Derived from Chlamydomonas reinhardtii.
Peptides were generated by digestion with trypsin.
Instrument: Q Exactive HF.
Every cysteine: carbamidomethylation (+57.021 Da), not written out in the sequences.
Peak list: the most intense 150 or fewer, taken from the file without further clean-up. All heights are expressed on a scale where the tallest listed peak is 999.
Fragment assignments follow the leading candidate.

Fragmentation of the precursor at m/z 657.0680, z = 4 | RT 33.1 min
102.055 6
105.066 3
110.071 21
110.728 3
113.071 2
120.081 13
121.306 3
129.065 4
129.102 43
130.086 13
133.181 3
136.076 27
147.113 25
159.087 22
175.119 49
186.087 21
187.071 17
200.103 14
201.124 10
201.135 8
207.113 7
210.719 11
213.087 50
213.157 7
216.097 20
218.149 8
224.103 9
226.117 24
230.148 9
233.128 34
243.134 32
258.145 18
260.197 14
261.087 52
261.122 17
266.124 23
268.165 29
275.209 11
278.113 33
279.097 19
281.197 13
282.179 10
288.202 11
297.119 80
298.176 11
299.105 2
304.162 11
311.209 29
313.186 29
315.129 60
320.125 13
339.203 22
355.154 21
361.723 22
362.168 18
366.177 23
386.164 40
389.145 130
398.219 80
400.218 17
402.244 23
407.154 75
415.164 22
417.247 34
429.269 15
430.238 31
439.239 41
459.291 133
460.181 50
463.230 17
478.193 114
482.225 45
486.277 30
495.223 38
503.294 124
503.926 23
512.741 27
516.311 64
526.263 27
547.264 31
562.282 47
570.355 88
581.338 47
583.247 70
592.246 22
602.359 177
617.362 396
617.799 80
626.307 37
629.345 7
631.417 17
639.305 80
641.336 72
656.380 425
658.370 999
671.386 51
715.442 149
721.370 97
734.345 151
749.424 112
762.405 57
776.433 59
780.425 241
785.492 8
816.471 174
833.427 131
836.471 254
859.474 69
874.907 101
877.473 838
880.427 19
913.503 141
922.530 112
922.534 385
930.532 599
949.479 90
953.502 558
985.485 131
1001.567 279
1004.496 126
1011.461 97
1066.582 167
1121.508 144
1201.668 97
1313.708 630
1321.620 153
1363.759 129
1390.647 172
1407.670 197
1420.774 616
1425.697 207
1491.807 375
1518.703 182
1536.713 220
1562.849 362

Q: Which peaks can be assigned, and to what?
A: 175.12: y1 +R, 304.16: y2 +E, 417.25: y3 +L, 516.31: y4 +V, 617.36: y5 +T, 780.43: y6 +Y, 877.47: y7 +P, 439.24: y7^2, 398.22: b3 +LFH, 1121.51: b9, 617.80: b10^2 +L, 1321.62: b11 +S, 1536.71: b13 +SQ, 874.91: b15^2 +PD, 400.22: y3-NH3, 762.41: y6-H2O, 859.47: y7-H2O, 430.24: y7-H2O^2, 1390.65: b12-H2O, 1518.70: b13-H2O, 362.17: int PYT, 102.06: imm(E), 110.07: imm(H), 120.08: imm(F), 136.08: imm(Y)

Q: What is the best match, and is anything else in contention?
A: LFHQQSDQHLSSQPDPYTVLER (prob. 0.90)